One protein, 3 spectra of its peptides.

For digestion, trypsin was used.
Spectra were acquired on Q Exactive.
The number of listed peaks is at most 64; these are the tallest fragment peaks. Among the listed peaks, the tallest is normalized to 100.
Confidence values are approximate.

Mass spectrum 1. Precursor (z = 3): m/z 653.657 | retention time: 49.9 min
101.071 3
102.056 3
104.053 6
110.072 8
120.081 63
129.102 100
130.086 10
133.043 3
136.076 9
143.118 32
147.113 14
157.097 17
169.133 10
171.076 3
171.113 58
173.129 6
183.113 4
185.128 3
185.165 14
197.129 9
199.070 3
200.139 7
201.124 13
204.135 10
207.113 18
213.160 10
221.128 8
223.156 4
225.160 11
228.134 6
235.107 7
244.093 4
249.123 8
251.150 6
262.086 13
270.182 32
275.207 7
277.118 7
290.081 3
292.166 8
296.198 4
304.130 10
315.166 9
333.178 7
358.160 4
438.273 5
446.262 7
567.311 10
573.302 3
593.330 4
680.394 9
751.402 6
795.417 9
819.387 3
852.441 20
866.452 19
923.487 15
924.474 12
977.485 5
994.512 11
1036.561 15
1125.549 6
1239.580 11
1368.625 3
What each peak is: 101.071 Q immonium; 102.056 E immonium; 104.053 M immonium; 120.081 F immonium; 129.102 a2; 130.086 y1-NH3; 136.076 Y immonium; 147.113 y1; 157.097 b2; 173.129 int. IS-CO; 183.113 int. IS-H2O; 185.165 int. VI-CO; 201.124 int. IS; 207.113 int. SF-CO; 213.160 int. VI; 235.107 int. SF; 244.093 int. EN; 249.123 int. FE-CO; 270.182 b3; 275.207 y2; 277.118 int. FE; 292.166 int. YK; 358.160 int. DIE; 438.273 y3; 567.311 y4; 573.302 b6-H2O; 680.394 y5; 795.417 y6; 866.452 y7; 977.485 y8-NH3; 994.512 y8; 1125.549 y9; 1239.580 y10; 1368.625 y11
Top hit: GVISSFENMQADIEYKK
Certainty: 0.99
Likely also present: AVVLATGTFLEGK, 2+, precursor 653.38. Ions: 171.113 b2; 204.135 y2; 333.178 y3; 446.262 y4; 593.330 y5; 852.441 y8; 1036.561 y10

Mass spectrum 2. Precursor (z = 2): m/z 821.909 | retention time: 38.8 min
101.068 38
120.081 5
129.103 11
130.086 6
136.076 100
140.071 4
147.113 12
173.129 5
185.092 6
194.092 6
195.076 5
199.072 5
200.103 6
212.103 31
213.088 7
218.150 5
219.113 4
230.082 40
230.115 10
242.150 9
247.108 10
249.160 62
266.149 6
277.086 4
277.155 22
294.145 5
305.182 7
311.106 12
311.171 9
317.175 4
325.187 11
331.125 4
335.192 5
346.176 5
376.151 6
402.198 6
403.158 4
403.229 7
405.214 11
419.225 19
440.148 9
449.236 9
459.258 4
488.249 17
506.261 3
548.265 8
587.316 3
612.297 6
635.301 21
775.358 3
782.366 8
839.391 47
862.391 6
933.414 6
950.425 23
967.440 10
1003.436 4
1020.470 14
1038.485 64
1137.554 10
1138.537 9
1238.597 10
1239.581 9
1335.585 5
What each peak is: 120.081 F immonium; 129.103 y1-H2O; 130.086 y1-NH3; 136.076 Y immonium; 147.113 y1; 200.103 int. AQ; 212.103 int. QT-H2O; 218.150 y2; 230.115 int. QT; 242.150 int. LQ; 249.160 a2; 277.155 b2; 305.182 y3; 331.125 int. SEN; 402.198 y4-NH3; 405.214 b3; 419.225 y4; 488.249 b4-H2O; 506.261 b4; 548.265 y5; 587.316 b5-H2O; 635.301 y6; 782.366 y7; 839.391 y8; 950.425 y9-NH3; 967.440 y9; 1020.470 y10-H2O; 1038.485 y10; 1137.554 y11; 1238.597 y12
Top hit: YLQTVAQGFSENSAK
Certainty: 0.99

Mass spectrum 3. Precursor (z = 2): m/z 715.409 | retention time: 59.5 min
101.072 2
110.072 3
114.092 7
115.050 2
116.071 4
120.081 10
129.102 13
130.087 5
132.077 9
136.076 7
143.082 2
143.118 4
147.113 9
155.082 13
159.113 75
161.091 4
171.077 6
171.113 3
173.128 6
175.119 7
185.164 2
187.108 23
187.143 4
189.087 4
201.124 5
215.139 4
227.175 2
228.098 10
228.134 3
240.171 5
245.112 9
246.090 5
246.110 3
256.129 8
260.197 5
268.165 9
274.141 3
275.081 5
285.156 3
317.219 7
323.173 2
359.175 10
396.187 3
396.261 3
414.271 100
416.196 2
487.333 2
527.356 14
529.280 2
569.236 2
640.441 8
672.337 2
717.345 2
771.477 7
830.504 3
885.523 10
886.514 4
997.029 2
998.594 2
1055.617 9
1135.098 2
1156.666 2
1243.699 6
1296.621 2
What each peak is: 129.102 y1-H2O; 130.087 y1-NH3; 143.118 int. GL-CO; 147.113 y1; 155.082 int. PG; 159.113 a2; 161.091 int. ST-CO; 171.077 int. ST-H2O; 171.113 int. GL; 187.108 b2; 189.087 int. ST; 227.175 int. LL; 228.098 int. STG-H2O; 228.134 int. LN; 246.090 int. NM; 246.110 int. STG; 256.129 b3-H2O; 260.197 y2; 268.165 int. LPG; 274.141 b3; 285.156 int. GLN; 317.219 y3; 359.175 int. LNM; 396.261 y4-H2O; 414.271 y4; 416.196 int. GLNM; 527.356 y5; 640.441 y6; 771.477 y7; 885.523 y8; 1055.617 y10; 1156.666 y11; 1243.699 y12
Top hit: SVSTGLNMLLPGIK
Certainty: 0.99

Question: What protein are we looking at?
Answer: Outer membrane efflux protein (TPE_0412, S5ZY33, Treponema pedis).

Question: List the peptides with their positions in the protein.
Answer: YLQTVAQGFSENSAK (196-210), SVSTGLNMLLPGIK (327-340), GVISSFENMQADIEYKK (444-460).

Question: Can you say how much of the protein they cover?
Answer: 46 of the 488 residues, or 9%.